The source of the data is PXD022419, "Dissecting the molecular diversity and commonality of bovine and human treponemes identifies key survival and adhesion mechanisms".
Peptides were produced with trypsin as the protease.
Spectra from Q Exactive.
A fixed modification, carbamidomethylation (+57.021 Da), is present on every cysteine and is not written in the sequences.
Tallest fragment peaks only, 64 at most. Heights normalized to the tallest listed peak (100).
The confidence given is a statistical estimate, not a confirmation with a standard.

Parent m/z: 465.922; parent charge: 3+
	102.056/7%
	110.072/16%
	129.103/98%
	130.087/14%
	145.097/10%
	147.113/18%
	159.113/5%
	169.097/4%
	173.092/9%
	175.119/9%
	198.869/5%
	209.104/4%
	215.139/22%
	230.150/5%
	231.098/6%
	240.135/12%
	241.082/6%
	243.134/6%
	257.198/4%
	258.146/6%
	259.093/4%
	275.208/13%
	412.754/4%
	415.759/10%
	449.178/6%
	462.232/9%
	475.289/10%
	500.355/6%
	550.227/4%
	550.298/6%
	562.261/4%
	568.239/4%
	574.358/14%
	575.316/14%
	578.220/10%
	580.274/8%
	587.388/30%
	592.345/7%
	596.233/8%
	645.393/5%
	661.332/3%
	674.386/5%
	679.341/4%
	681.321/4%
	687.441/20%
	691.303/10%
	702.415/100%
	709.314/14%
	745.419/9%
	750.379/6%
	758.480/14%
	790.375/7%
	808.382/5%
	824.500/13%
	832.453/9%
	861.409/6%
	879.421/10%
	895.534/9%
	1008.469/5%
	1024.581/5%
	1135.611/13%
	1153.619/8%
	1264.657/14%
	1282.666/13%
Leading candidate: IEEEAHLVAEKK (0.99)
PTMs: none
Molecular formula: C61H102N16O21
Theoretical neutral mass: 1394.7405 Da
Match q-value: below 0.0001
Protein: Ribonuclease Y (rny, A0A0B7GVG2)
Position in protein: 169-180
Stretches of unproven order: A9-E10
Peak annotations:
	102.056/7% immonium E
	110.072/16% immonium H
	129.103/98% y1-H2O
	130.087/14% y1-NH3
	145.097/10% ?
	147.113/18% y1
	159.113/5% ?
	169.097/4% ?
	173.092/9% ?
	175.119/9% ?
	198.869/5% ?
	209.104/4% ?
	215.139/22% a2
	230.150/5% ?
	231.098/6% ?
	240.135/12% ?
	241.082/6% ?
	243.134/6% b2
	257.198/4% y2-H2O
	258.146/6% ?
	259.093/4% ?
	275.208/13% y2
	412.754/4% y7^2
	415.759/10% ?
	449.178/6% ?
	462.232/9% ?
	475.289/10% y4
	500.355/6% ?
	550.227/4% ?
	550.298/6% ?
	562.261/4% ?
	568.239/4% ?
	574.358/14% y5
	575.316/14% ?
	578.220/10% ?
	580.274/8% ?
	587.388/30% ?
	592.345/7% ?
	596.233/8% ?
	645.393/5% ?
	661.332/3% ?
	674.386/5% ?
	679.341/4% ?
	681.321/4% a6
	687.441/20% y6
	691.303/10% b6-H2O
	702.415/100% ?
	709.314/14% b6
	745.419/9% ?
	750.379/6% ?
	758.480/14% ?
	790.375/7% ?
	808.382/5% ?
	824.500/13% y7
	832.453/9% ?
	861.409/6% ?
	879.421/10% ?
	895.534/9% y8
	1008.469/5% ?
	1024.581/5% y9
	1135.611/13% y10-H2O
	1153.619/8% y10
	1264.657/14% y11-H2O
	1282.666/13% y11